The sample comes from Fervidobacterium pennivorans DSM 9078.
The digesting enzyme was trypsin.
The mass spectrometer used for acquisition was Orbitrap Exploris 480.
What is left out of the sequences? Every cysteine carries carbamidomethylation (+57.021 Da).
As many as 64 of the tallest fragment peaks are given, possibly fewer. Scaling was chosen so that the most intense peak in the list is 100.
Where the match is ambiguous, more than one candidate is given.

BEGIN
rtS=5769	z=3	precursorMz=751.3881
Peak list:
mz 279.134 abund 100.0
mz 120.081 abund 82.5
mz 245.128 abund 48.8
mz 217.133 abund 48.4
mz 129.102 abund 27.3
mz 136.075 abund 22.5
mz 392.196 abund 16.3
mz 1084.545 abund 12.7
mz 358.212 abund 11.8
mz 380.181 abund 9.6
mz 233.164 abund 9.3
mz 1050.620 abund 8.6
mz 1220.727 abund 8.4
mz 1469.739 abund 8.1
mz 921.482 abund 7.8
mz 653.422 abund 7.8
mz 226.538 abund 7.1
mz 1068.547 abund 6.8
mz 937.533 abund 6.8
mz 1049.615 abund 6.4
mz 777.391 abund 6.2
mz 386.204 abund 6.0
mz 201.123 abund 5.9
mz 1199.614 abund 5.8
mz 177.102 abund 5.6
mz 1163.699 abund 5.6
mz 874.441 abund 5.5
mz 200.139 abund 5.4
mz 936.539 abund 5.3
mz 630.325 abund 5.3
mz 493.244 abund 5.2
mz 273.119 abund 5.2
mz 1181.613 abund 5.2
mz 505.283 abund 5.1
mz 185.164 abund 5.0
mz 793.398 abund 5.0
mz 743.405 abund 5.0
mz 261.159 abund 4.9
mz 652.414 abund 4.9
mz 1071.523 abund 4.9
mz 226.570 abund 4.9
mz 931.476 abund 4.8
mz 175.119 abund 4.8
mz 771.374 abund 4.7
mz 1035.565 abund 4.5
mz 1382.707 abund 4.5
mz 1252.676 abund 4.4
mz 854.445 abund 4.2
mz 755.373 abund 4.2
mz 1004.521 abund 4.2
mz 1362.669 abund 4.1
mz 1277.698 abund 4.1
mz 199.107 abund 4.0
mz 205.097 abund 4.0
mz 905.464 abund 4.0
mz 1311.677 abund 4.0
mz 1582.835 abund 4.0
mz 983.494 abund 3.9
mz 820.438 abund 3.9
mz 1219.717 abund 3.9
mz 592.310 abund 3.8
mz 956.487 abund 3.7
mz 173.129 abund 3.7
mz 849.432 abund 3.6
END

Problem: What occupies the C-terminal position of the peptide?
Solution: Y = tyrosine.

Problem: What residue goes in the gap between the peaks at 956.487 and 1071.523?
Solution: The separation is 115.036, consistent with aspartate (D) at residue mass 115.027.

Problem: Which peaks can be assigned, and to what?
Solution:
y2 +PY	279.13
y3 +T	380.18
y6 +PFF	771.37
y8 +GK	956.49
y9 +D	1071.52
y10 +K	1199.61
y11 +Y	1362.67
y15(2+)	874.44
y17(2+) +FL	1004.52
b2 +FP	245.13
b3 +F	392.20
b4 +L	505.28
b5 +S	592.31
b7 +AN	777.39
b10 +IYK	1181.61
b15-18(2+)	854.45
a2	217.13
internal-LS-28	173.13
internal-TP	199.11
internal-LS	201.12
internal-FL-28	233.16
internal-FL	261.16
internal-SAN	273.12
internal-PFL	358.21
internal-LSAN	386.20
internal-PFFT	493.24
internal-PFLSAN	630.33
immonium F	120.08
immonium Y	136.08

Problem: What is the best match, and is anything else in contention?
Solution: FPFLSANIYKDGKPFFTPY
Posterior probability: 99%
Other contenders: none found

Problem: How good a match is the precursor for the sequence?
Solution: m/z (calc) = 751.3857; error = +3.1 ppm.

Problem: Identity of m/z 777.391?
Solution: Ion b7 is the peak at m/z 777.391: the first 7 residues (FPFLSAN), charge 1+.